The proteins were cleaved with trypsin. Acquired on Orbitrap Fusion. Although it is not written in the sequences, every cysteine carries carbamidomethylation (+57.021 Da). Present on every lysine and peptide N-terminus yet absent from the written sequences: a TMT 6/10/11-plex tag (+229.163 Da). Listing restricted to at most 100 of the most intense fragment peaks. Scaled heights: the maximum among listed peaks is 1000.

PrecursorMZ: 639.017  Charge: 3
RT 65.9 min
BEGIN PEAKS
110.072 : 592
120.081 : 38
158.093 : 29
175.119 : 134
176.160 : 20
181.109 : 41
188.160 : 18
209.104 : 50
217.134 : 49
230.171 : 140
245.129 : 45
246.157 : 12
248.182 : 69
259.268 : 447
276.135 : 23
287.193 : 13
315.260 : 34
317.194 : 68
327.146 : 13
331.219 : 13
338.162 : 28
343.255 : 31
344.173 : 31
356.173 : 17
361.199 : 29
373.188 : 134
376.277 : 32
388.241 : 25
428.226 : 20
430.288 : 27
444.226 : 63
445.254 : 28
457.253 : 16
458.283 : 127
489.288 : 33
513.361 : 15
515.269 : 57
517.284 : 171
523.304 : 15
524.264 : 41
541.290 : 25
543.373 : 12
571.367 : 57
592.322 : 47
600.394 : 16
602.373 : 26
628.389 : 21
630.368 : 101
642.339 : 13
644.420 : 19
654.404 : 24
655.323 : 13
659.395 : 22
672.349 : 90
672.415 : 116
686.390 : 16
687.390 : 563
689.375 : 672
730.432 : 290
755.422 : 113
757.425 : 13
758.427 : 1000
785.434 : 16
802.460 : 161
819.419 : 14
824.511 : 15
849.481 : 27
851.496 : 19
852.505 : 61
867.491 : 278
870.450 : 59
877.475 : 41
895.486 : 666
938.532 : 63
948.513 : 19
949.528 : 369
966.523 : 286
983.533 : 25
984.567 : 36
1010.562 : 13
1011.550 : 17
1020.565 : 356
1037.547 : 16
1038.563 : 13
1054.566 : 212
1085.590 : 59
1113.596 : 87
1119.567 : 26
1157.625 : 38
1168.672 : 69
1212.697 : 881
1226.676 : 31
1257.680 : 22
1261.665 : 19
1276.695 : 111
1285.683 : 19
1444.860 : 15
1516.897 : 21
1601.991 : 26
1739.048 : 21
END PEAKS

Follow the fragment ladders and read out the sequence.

Converting the precursor at m/z 639.017 (3+) to neutral mass gives 1914.029 Da.

y ions in order from the C-terminus, measured from water plus a proton (19.018):
y1 175.119: +156.101 = R
y2 246.157: +71.038 = A
y3 317.194: +71.037 = A
y4 445.254: +128.060 = Q
y5 592.322: +147.068 = F
y6 689.375: +97.053 = P
y7 802.460: +113.085 = L/I
y8 949.528: +147.068 = F
y9 1020.565: +71.037 = A
y10 1157.625: +137.060 = H
y ion 1285.683: +128.058 = tentatively Q, or A + G, order unknown
Remaining mass between the last y ion and MH+: 629.35 = a gap, not read here

From the N-terminus, the b series, with one proton (1.007) as its origin:
b1 287.193: +286.186 = G with the terminal +229.16
b2 388.241: +101.048 = T
b3 517.284: +129.043 = E
b4 630.368: +113.084 = L/I
b5 687.390: +57.022 = G
b6 758.427: +71.037 = A
b7 895.486: +137.059 = H
b8 966.523: +71.037 = A
b9 1113.596: +147.073 = F
b10 1226.676: +113.080 = L/I

Peptide: GTELGAHAFIPFQAAR | calculated mass: 1914.031 Da. The masses do not tell L from I, so that choice is not read from the ladders.

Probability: 99%
Assignments: 175.119 = y1 +R, 246.157 = y2 +A, 317.194 = y3 +A, 445.254 = y4 +Q, 592.322 = y5 +F, 689.375 = y6 +P, 802.460 = y7 +I, 949.528 = y8 +F, 1020.565 = y9 +A, 1157.625 = y10 +H, 1285.683 = y12 +GA, 287.193 = b1 +G, 388.241 = b2 +T, 517.284 = b3 +E, 630.368 = b4 +L, 687.390 = b5 +G, 758.427 = b6 +A, 895.486 = b7 +H, 966.523 = b8 +A, 1113.596 = b9 +F, 1226.676 = b10 +I, 158.093 = y1-NH3, 428.226 = y4-NH3, 672.349 = y6-NH3, 785.434 = y7-NH3, 877.475 = b7-H2O, 948.513 = b8-H2O, 489.288 = a3, 602.373 = a4, 659.395 = a5, 730.432 = a6, 867.491 = a7, 938.532 = a8, 1085.590 = a9, 181.109 = internal AH-CO, 209.104 = internal AH, 217.134 = internal PF-CO, 245.129 = internal PF, 276.135 = internal FQ, 356.173 = internal HAF, 373.188 = internal PFQ, 444.226 = internal PFQA, 110.072 = Imm-H, 120.081 = Imm-F, 230.171 = cleaved tag